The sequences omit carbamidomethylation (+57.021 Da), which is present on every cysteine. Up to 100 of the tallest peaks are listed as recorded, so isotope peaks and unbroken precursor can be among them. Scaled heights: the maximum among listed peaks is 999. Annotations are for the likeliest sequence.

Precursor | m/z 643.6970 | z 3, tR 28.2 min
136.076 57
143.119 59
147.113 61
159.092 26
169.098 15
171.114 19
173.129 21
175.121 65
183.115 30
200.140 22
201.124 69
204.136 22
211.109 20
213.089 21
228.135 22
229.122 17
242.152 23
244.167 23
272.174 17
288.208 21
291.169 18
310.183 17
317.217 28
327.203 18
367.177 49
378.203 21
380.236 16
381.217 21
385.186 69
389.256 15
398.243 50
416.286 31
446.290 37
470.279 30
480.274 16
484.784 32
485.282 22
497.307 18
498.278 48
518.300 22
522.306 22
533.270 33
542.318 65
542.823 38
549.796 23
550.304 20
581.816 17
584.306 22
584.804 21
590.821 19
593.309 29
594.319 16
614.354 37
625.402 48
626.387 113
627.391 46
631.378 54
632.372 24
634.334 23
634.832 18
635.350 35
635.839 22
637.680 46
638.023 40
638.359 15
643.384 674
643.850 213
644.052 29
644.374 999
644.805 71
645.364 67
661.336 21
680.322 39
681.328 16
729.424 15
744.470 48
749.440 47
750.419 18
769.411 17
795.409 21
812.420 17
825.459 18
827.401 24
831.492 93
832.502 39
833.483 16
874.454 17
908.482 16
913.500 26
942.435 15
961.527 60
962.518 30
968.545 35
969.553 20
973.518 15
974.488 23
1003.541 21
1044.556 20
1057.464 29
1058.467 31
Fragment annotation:
175.121	y1
288.208	y2
389.256	y3
484.784	y8^2+
485.282	y8^2+ isotope
518.300	y4
522.306	b4
549.796	b9^2+
581.816	y10-18^2+
584.306	b10-18^2+
584.804	b10-18^2+ isotope
590.821	y10^2+
593.309	b10^2+
614.354	y5-17
631.378	y5
637.680	precursor-18^3+
638.023	precursor-17^3+
638.359	precursor-17^3+ isotope
744.470	y6
749.440	b6
812.420	b14-18^2+
825.459	y14^2+
831.492	y7
832.502	y7 isotope
961.527	b8
968.545	y8
969.553	y8 isotope
Top hit: K[Methyl]HLEINPDHSIIETLR 90%
Mods: methylation on K1 | Calculated monoisotopic mass: 1928.0480 Da | Matched intensity: 18% | Backbone bonds with an ion: 11 of 15 | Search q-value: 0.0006 | Taxon: Homo sapiens | Residues whose order the peaks leave open: K1-H2, L3-E4, I5-N6, P7-D8

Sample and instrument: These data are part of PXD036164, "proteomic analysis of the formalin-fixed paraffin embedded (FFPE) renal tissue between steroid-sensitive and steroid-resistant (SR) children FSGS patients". Material from Homo sapiens was analysed. The sample: material: kidney biopsy, formalin-fixed paraffin-embedded; clinical group: focal segmental glomerulosclerosis (children). The proteins were cleaved with trypsin. Data were collected with HCD fragmentation on Q Exactive HF.